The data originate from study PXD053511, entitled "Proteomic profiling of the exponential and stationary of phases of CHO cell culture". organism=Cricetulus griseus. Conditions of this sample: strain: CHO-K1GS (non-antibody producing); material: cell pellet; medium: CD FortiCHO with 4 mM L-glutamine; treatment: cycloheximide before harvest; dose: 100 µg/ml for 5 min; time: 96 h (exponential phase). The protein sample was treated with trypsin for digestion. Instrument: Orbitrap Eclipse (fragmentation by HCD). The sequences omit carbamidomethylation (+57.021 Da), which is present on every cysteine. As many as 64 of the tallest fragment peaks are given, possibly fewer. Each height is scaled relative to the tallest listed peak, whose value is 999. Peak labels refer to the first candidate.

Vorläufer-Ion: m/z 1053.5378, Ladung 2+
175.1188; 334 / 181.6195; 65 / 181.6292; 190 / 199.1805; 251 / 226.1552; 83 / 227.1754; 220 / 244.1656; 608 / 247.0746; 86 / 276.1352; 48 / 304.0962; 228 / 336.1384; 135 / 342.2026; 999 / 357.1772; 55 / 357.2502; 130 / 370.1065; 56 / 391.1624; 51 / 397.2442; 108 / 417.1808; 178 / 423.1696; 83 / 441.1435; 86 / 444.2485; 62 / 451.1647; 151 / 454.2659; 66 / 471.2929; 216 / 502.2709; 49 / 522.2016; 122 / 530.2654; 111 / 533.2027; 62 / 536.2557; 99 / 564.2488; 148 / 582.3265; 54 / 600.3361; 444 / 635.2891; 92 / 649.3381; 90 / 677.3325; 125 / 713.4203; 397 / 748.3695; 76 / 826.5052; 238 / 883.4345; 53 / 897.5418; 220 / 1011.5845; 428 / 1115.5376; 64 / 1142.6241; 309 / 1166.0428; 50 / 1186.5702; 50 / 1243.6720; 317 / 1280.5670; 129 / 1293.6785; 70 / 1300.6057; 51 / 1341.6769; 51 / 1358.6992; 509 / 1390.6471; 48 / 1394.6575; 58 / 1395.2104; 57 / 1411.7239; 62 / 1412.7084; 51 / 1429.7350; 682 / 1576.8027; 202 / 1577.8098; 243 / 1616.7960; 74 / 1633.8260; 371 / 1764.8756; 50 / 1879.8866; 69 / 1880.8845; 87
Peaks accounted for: y2 +PK at 244.1656, y3 +L at 357.2502, y4 +N at 471.2929, y5 +E at 600.3361, y6 +I at 713.4203, y7 +I at 826.5052, y8 +A at 897.5418, y9 +N at 1011.5845, y10 +M at 1142.6241, y11 +T at 1243.6720, y12 +D at 1358.6992, y13 +A at 1429.7350, y14 +F at 1576.8027, y15 +G at 1633.8260, y16 +M at 1764.8756, y17 +D at 1879.8866, b2 +IL at 227.1754, b3 +D at 342.2026, b5 +MG at 530.2654, b6 +F at 677.3325, b7 +A at 748.3695, b12 at 1280.5670, y2-H2O at 226.1552, y4-NH3 at 454.2659, y5-H2O at 582.3265, y12-NH3 at 1341.6769, y13-H2O at 1411.7239, y13-NH3 at 1412.7084, y15-NH3 at 1616.7960, a2 at 199.1805, a5 at 502.2709, a6 at 649.3381, internal DM at 247.0746, internal GFA at 276.1352, internal DMG at 304.0962, internal MGF at 336.1384, internal IEN at 357.1772, internal GFAD at 391.1624, internal LDMG at 417.1808, internal DMGF at 451.1647, y14 isotope at 1577.8098, y17 isotope at 1880.8845
Leading candidate: ILDMGFADTMNAIIENLPK
Match confidence: very high, 99%
Other candidates: none in contention
Formula: C93H152N22O29S2
Error: +3.5 ppm
Matched intensity: 82%
Backbone bonds with an ion: 16 of 18
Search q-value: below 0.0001
Precursor neutral mass: 2105.061 Da
Stretches of unproven order: P18-K19